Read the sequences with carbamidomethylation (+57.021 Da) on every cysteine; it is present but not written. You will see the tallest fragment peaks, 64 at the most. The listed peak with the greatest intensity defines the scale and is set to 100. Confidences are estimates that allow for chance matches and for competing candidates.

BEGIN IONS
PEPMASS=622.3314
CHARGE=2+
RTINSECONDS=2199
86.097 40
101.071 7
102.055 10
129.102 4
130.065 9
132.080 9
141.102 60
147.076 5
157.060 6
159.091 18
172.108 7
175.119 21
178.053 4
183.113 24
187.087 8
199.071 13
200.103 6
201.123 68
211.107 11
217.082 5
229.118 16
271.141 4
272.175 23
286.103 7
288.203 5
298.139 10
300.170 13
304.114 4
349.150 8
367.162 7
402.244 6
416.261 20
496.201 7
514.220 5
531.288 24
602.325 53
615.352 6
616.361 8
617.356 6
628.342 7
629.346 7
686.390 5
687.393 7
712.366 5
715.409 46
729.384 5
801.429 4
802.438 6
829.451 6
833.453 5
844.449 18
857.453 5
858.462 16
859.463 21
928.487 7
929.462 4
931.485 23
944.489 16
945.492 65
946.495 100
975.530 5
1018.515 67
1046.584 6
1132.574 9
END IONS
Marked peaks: y(1) = 175.119, y(2) = 288.203, y(3) = 402.244, y(5) = 615.352, y(6) = 686.390, y(8) = 857.453, y(9) = 944.489, b(2) = 300.170, a(2) = 272.175, immonium L/I = 86.097, immonium W = 159.091
Leading candidate: IWSGNANVNLR
P(correct): 99%
PTMs: none
Calculated monoisotopic mass: 1242.6469 Da
Mass error: +1.1 ppm
Bonds covered: 7 of 10
From protein: Methyltransferase domain-containing protein (RAM_06735, A0A9R0U6Q4)
Position in protein: 29-39
Species: Amycolatopsis mediterranei
Measured neutral mass: 1242.648 Da

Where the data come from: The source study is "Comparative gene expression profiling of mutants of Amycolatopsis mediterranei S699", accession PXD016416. Derived from Amycolatopsis mediterranei S699. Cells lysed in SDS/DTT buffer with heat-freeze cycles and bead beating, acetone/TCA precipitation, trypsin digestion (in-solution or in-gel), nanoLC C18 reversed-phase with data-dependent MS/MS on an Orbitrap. Protein digestion was performed with trypsin. Acquired on Q Exactive.